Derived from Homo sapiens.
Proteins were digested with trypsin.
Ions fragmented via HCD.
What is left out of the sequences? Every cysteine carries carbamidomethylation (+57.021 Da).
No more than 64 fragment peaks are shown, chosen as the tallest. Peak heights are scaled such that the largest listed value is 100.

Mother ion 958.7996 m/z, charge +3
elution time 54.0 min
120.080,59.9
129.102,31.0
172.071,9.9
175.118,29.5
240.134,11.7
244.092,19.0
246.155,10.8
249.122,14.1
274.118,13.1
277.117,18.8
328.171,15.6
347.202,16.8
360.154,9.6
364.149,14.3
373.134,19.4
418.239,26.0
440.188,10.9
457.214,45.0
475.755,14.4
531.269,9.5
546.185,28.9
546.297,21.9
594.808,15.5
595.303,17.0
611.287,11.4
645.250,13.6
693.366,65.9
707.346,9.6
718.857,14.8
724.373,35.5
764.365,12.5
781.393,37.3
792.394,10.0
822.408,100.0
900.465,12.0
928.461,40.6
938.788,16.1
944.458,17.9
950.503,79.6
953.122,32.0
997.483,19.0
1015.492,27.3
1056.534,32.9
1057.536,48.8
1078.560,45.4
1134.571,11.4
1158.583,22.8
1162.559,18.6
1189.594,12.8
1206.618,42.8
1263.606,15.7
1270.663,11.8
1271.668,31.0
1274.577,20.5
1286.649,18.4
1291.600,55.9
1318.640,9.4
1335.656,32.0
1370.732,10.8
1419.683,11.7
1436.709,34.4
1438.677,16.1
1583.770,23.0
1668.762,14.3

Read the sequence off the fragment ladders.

The precursor's neutral mass is 2873.377 Da, given m/z 958.7996 and charge 3+.

Reading the y ions from the C-terminus, with water plus a proton (19.018) as the start:
y1 175.118: +156.100 = R
y2 246.155: +71.037 = A
y3 347.202: +101.047 = T
y4 418.239: +71.037 = A
y5 546.297: +128.058 = Q
y6 693.366: +147.069 = F
y7 822.408: +129.042 = E
y8 950.503: +128.095 = K
y9 1078.560: +128.057 = Q
y10 1206.618: +128.058 = Q
y11 1335.656: +129.038 = E
y12 1436.709: +101.053 = T
y13 1583.770: +147.061 = F
Final y -> MH+: 1290.61 = a stretch that the mass alone does not identify

b ions in order from the N-terminus, measured from a proton (1.007):
b? 172.071: +171.064 = tentatively G + N, order unknown
b? 328.171: +156.100 = R
b? 457.214: +129.043 = E
b? 611.287: +154.073 = tentatively G + P, order unknown
b? 724.373: +113.086 = L/I
b? 781.393: +57.020 = G
b? 928.461: +147.068 = F
b? 1015.492: +87.031 = S
b? 1162.559: +147.067 = F
b? 1291.600: +129.041 = E
b? 1438.677: +147.077 = F
b? 1668.762: +230.085 = tentatively E + T, order unknown

So far the sequence reads {171.064}RE{154.073}LGFSFEFTEQQKEFQATAR, with masses in place of the unread parts. L = Leu or Ile.

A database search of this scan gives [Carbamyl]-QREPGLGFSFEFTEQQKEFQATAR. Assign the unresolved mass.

171.064 Da is [Carbamyl]-Q, whose residues add up to 171.064.
154.073 Da is PG, whose residues add up to 154.074.
Total: 2873.373 Da calculated, 2873.377 Da from the precursor.

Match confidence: near certain, 99%
Peak labels: y7 = 822.408; y8 = 950.503; y6 = 693.366; F immonium = 120.080; b11 = 1291.600; y9 = 1078.560; b3 = 457.214; y10 = 1206.618; b8 = 928.461; b7 = 781.393; b6 = 724.373; y12 = 1436.709; prec-NH3+++ = 953.122; y11 = 1335.656; y1 = 175.118; b9 = 1015.492; y4 = 418.239; y13 = 1583.770; y5 = 546.297; b11-NH3 = 1274.577; b9-H2O = 997.483; internal-FE = 277.117; b10 = 1162.559; y10-NH3++ = 595.303; y3 = 347.202; b12 = 1438.677; a11 = 1263.606; b2 = 328.171; y10-H2O++ = 594.808; y12++ = 718.857; y8++ = 475.755; b14 = 1668.762; internal-SFE = 364.149; internal-FT = 249.122; y10-NH3 = 1189.594; b7-NH3 = 764.365; a8 = 900.465; y12-NH3 = 1419.683; a10 = 1134.571; b5 = 611.287; b3-NH3 = 440.188; y2 = 246.155; y13++ = 792.394; b1 = 172.071; b6-NH3 = 707.346; y9-NH3++ = 531.269; y11-NH3 = 1318.640